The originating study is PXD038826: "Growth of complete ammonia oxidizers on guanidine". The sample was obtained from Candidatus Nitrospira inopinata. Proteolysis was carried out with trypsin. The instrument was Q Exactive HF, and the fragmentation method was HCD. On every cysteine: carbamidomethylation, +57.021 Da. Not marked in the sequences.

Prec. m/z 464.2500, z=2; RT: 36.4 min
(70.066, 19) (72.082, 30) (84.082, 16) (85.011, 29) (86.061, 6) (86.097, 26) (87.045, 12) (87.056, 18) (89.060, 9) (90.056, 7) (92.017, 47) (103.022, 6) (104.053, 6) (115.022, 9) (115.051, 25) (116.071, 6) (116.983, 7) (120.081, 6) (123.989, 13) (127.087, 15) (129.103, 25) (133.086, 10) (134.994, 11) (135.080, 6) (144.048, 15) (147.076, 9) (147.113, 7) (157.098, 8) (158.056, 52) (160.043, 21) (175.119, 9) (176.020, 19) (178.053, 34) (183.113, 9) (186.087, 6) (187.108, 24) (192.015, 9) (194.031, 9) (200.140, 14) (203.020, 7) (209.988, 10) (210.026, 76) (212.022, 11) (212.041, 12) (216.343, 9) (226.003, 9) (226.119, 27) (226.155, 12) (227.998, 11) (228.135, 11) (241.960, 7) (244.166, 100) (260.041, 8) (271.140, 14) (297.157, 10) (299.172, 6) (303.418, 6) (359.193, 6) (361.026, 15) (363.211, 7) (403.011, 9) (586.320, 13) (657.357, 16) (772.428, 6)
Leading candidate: (+43.01)-NLANLDPK - fairly confident, 90%
Monoisotopic mass: 926.4821 Da; Bond coverage: 6 of 7; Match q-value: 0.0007; Measured neutral mass: 926.485 Da; Order taken from the database: N4-L5
Ions assigned: 244.166 = y2; 158.056 = b1; 86.097 = L/I immonium; 129.103 = y1-H2O; 70.066 = P immonium; 87.056 = N immonium; 84.082 = K-NH3 immonium; 657.357 = y6; 271.140 = b2; 586.320 = y5; 226.155 = y2-H2O; 147.113 = y1; 359.193 = y3; 299.172 = int LAN